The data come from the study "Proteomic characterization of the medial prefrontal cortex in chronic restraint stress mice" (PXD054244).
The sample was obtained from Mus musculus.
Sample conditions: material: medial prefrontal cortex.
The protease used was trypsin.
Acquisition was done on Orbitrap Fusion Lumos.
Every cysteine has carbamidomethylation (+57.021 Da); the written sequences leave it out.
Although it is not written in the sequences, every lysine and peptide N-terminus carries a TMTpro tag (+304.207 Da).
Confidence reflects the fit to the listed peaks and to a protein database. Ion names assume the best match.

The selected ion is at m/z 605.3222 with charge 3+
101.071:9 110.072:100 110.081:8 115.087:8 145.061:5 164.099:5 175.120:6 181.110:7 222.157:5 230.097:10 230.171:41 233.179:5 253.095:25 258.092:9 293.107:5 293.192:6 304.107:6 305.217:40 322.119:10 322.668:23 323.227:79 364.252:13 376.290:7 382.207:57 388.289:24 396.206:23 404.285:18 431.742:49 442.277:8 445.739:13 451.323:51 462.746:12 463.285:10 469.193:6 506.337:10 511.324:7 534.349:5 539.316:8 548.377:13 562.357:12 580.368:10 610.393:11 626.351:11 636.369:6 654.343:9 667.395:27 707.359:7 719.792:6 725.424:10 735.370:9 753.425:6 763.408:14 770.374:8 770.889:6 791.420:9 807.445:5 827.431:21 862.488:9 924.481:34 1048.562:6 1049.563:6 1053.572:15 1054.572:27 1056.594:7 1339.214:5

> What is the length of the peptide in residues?
Residue count: 10.

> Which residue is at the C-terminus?
Lysine, written K.

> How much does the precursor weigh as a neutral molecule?
1812.945 Da = 3 × (m/z − 1.00728).

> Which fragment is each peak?
H immonium: 110.072
y1: 451.323
tag ion: 305.217
y5: 924.481
y3: 667.395
b4^2: 396.206
b3^2: 322.668
y4: 827.431
a4: 763.408
b5^2: 445.739
y2-H2O: 562.357
y5^2: 462.746
y2: 580.368
b4: 791.420
b1: 442.277

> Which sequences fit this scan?
* HDSFVPCSEK	very high, 99%

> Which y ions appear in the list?
y1, y2, y3, y4 and y5.